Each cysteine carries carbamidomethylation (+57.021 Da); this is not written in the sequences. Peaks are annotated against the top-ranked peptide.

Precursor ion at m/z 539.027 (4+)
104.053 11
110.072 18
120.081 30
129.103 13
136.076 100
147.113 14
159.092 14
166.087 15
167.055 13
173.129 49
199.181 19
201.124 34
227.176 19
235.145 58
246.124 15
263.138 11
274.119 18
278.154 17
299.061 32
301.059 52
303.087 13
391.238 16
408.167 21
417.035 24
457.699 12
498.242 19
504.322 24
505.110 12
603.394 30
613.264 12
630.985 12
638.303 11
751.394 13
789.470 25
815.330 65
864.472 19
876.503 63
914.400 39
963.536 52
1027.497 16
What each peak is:
498.24 y4
613.26 y5 +D
815.33 y7 +SD
408.17 y7^2+
914.40 y8 +V
457.70 y8^2+
1027.50 y9 +L
630.99 y16^3+
263.14 b2 +VY
235.15 a2
110.07 H immonium
136.08 Y immonium
159.09 W immonium
Top candidate: VYSWNHIILLVSDDHEGR, good, 90%
Modified residues: none
Formula: C97H145N27O29
Calculated mass: 2152.0702 Da
Matched intensity: 38%
Backbone bonds with an ion: 6 of 17
Protein: Glutamate receptor ionotropic, NMDA 1 (GRIN1, Q05586)
Position in protein: 157-174
Precursor neutral mass: 2152.079 Da
Order not fixed by the main ion series: V1-Y2, S3-L9, S12-D13, H15-R18
Apparently also in the isolation window: LSSWVLLMK (2+), giving y1 147.11, b2 201.12, y2 278.15, y3 391.24, y4 504.32, y5 603.39, y6 789.47, y7 876.50, y8 963.54

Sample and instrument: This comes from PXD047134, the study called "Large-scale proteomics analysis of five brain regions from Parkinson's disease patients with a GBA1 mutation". Species sampled: Homo sapiens. The sample: material: brain tissue; clinical group: idiopathic Parkinson's disease. The proteins were cleaved with trypsin. Acquisition details: instrument Q Exactive HF, fragmentation HCD.